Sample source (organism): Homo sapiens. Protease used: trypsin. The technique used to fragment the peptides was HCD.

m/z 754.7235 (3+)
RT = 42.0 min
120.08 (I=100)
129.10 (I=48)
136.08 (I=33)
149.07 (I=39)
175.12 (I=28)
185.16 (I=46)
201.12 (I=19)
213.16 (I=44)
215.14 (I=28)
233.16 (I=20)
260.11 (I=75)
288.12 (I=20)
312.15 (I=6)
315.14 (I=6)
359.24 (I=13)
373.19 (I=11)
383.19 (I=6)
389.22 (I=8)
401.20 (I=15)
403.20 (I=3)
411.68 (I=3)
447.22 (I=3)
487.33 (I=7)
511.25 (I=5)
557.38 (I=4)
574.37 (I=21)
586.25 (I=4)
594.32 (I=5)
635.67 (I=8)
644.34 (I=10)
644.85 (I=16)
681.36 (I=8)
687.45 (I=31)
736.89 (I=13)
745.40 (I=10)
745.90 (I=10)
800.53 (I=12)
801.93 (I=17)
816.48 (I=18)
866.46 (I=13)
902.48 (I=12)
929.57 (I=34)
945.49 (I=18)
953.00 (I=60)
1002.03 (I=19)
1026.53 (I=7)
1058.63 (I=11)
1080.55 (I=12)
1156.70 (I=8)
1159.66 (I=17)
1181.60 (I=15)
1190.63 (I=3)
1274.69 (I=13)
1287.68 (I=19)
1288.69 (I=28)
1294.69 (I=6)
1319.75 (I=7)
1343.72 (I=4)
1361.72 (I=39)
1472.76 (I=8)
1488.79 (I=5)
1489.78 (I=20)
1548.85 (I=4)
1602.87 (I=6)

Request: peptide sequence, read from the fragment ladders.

The uncharged mass of the precursor at m/z 754.7235 (3+) is 2261.149 Da.

The y-ion series, read from the C-terminus, with a start of 19.018 (water plus a proton):
y1 175.12: +156.10 = R
y3 359.24: +184.12 = a gap consistent with A + L/I
y4 487.33: +128.09 = K
y5 574.37: +87.04 = S
y6 687.45: +113.08 = L/I
y7 800.53: +113.08 = L/I
y8 929.57: +129.04 = E
y9 1058.63: +129.06 = E
y10 1159.66: +101.03 = T
y11 1274.69: +115.03 = D
y12 1361.72: +87.03 = S
y13 1489.78: +128.06 = Q
y14 1602.87: +113.09 = L/I
Gap between the last y ion and the whole peptide (MH+): 659.29 = a gap (residues unknown)

With a proton (1.007) as the starting point, the b ladder from the N-terminus reads:
b2 260.11: +259.10 = a gap consistent with C(+57.02) + V, or M + Q
b3 373.19: +113.08 = L/I

Across the two ladders, b 373.19 to the complement of y 1602.87: 287.10 = a gap (residues unknown)

Result: (259.10 Da)L(287.10 Da)LQSDTEELLSK(184.12 Da)R, incomplete where a mass is shown. L = Leu or Ile.

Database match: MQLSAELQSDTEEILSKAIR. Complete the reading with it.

- MQ: calculated 259.099, observed 259.10
- SAE: calculated 287.112, observed 287.10
- AI: calculated 184.121, observed 184.12
Total: 2261.157 Da calculated, 2261.149 Da from the precursor.

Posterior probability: 0.99
Peak labels:
* 175.12 = y1
* 359.24 = y3
* 487.33 = y4
* 574.37 = y5
* 687.45 = y6
* 800.53 = y7
* 929.57 = y8
* 1058.63 = y9
* 1159.66 = y10
* 1274.69 = y11
* 1361.72 = y12
* 681.36 = y12²⁺
* 1489.78 = y13
* 745.40 = y13²⁺
* 1602.87 = y14
* 801.93 = y14²⁺
* 866.46 = y15²⁺
* 945.49 = y17²⁺
* 1002.03 = y18²⁺
* 260.11 = b2
* 373.19 = b3
* 1343.72 = y12-H2O
* 1472.76 = y13-NH3
* 736.89 = y13-NH3²⁺
* 288.12 = int SAE
* 401.20 = int LSAE
* 745.90 = y13²⁺ iso1